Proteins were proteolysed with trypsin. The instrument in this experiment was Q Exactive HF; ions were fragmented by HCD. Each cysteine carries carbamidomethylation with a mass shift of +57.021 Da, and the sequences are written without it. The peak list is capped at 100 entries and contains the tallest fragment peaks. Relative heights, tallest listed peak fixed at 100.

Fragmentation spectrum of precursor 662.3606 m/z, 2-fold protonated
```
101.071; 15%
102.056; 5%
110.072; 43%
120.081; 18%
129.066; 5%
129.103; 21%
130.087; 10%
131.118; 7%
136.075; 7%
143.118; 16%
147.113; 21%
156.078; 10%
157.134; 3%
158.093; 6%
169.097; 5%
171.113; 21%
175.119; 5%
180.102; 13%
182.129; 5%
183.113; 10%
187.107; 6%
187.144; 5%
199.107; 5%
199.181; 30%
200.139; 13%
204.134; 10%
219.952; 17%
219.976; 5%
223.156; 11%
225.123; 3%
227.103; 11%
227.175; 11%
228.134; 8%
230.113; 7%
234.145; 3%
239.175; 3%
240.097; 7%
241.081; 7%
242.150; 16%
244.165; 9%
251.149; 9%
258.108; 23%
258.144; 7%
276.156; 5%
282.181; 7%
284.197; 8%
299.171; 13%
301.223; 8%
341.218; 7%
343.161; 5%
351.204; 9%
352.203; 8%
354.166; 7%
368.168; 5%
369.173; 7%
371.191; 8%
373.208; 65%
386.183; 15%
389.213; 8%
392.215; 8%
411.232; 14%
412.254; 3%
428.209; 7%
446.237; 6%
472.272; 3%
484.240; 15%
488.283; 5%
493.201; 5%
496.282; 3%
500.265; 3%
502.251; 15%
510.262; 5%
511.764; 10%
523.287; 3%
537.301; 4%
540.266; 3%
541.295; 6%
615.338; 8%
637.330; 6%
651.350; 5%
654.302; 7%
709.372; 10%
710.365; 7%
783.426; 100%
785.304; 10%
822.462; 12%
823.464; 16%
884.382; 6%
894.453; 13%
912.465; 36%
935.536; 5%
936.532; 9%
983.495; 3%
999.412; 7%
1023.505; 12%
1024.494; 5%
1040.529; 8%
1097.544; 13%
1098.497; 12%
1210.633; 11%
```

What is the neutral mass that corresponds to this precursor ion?
1322.707 Da, calculated as (m/z − 1.00728) × 2.

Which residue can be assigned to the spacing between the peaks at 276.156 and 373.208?
A difference of 97.052 is observed; it matches proline (P), residue mass 97.053.

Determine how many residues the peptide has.
12 residues long.

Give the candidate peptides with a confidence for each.
IGLQEPAIEPEK - high

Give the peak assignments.
imm Q at 101.071, imm E at 102.056, y(1)-18 at 129.103, y(1)-17 at 130.087, a(2) at 143.118, y(1) at 147.113, b(2) at 171.113, y(2)-18 at 258.144, y(2) at 276.156, PAI internal at 282.181, b(3) at 284.197, GLQ internal at 299.171, LQE internal at 371.191, y(3) at 373.208, y(7)(2+) at 392.215, b(4) at 412.254, y(4)-18 at 484.240, y(4) at 502.251, y(9)-18(2+) at 511.764, b(5)-18 at 523.287, b(5) at 541.295, y(5) at 615.338, y(7) at 783.426, y(8)-18 at 894.453, y(8) at 912.465, y(9)-17 at 1023.505, y(9) at 1040.529, y(11) at 1210.633

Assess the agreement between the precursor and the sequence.
Computed m/z 662.3614, giving -1.2 ppm error.

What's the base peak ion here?
The peak at m/z 783.426 belongs to y(7), i.e. the last 7 residues (PAIEPEK), charge 1+.

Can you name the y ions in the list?
y1, y2, y3, y4, y5, y7, y8, y9 and y11.

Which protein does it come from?
Muscle-specific protein 300 kDa (Msp300, M9MRD1), residues 10617 to 10628.